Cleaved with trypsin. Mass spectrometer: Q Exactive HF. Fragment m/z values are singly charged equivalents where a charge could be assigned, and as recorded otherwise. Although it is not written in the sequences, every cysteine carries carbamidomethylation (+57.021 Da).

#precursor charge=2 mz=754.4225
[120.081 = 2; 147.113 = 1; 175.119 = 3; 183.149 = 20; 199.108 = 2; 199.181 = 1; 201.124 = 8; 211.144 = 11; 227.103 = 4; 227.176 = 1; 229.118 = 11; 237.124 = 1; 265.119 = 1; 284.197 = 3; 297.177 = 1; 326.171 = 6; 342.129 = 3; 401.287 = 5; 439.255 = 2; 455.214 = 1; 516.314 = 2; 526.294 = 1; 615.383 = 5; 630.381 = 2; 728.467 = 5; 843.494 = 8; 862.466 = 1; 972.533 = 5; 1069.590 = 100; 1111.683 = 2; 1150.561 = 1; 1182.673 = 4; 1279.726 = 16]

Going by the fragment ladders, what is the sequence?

For the precursor at m/z 754.4225 in charge state 2+, the neutral mass is 1506.830 Da.

y ions in order from the C-terminus, measured from water plus a proton (19.018):
y1 175.119: +156.101 = R
y3 401.287: +226.168 = a mass that would fit L/I + L/I
y4 516.314: +115.027 = D
y5 615.383: +99.069 = V
y6 728.467: +113.084 = L/I
y7 843.494: +115.027 = D
y8 972.533: +129.039 = E
y9 1069.590: +97.057 = P
y10 1182.673: +113.083 = L/I
y11 1279.726: +97.053 = P
Beyond the last y ion, up to the whole peptide (MH+): 228.11 = possibly D + L/I, or E + V, or M + P

b series | from N-terminus | start H+ (1.007):
b2 229.118: +228.111 = possibly D + L/I, or E + V, or M + P
b3 326.171: +97.053 = P
b4 439.255: +113.084 = L/I

These singly charged ions give only part of the sequence: [228.111 Da]PLPEDLVD[226.168 Da]R. Read L as L or I.

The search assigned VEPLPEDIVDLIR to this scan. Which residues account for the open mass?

228.111 Da is VE, whose residues add up to 228.111.
226.168 Da is LI, whose residues add up to 226.168.
The peptide's calculated mass is 1506.829 Da.

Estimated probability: 99%
Annotation: y1 (175.119) | y3 (401.287) | y4 (516.314) | y5 (615.383) | y6 (728.467) | y7 (843.494) | y8 (972.533) | y9 (1069.590) | y10 (1182.673) | y11 (1279.726) | b2 (229.118) | b3 (326.171) | b4 (439.255) | y9-H2O(2+) (526.294) | a2 (201.124) | int PL-CO (183.149) | int EP-CO (199.108) | int LI-CO (199.181) | int PL (211.144) | int EP (227.103) | int LI (227.176) | int PED (342.129) | int LPED (455.214)